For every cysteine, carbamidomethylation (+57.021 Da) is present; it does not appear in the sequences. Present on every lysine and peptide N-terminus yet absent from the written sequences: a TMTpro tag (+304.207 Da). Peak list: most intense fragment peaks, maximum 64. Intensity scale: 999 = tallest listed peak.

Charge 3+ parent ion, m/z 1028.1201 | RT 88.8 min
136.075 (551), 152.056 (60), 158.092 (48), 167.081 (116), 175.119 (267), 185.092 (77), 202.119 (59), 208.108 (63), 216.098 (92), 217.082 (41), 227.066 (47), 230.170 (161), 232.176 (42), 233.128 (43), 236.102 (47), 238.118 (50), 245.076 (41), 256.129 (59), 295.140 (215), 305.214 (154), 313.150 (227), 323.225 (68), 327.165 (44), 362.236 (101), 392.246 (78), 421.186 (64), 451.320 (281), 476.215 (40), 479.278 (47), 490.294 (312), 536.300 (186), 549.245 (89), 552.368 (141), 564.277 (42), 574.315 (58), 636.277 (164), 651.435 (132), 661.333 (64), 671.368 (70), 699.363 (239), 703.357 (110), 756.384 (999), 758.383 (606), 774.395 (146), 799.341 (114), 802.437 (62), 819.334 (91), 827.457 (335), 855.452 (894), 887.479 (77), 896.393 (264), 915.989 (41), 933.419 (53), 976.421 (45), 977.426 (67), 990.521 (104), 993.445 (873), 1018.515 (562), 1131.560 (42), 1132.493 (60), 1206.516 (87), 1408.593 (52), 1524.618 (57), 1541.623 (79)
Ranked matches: {"SSGYGVYPSQLN[+0.9840]GY[+79.9663]GSSPPYSQMDR": "75%", "SSGYGVYPSQLNGYGSS[+79.9663]PPYSQMDR with an M+1 precursor": "5%"}
Protein match: Epidermal growth factor receptor kinase substrate 8 (Eps8, Q08509); Protein's organism: Mus musculus
Ion assignments for the leading candidate: {"imm(Y)": 136.075, "y1-17": 158.092, "int(PS-18)": 167.081, "y1": 175.119, "int(PS)": 185.092, "int(SQ)": 216.098, "int(PSQ-18)": 295.140, "intact tag": 305.214, "int(PSQ)": 313.150, "b1": 392.246, "y3": 421.186, "int(YPSQ)": 476.215, "b2": 479.278, "b3": 536.300, "y4": 549.245, "y5": 636.277, "a4": 671.368, "b4": 699.363, "b5": 756.384, "y6": 799.341, "a6": 827.457, "b6": 855.452, "y7": 896.393, "y8-17": 976.421, "a7": 990.521, "y8": 993.445, "b7": 1018.515, "y11-18": 1206.516}

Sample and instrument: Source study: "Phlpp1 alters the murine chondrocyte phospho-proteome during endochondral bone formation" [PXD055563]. Sample organism: Mus musculus. Proteolysis was carried out with trypsin. What were the spectra measured on? Orbitrap Fusion Lumos.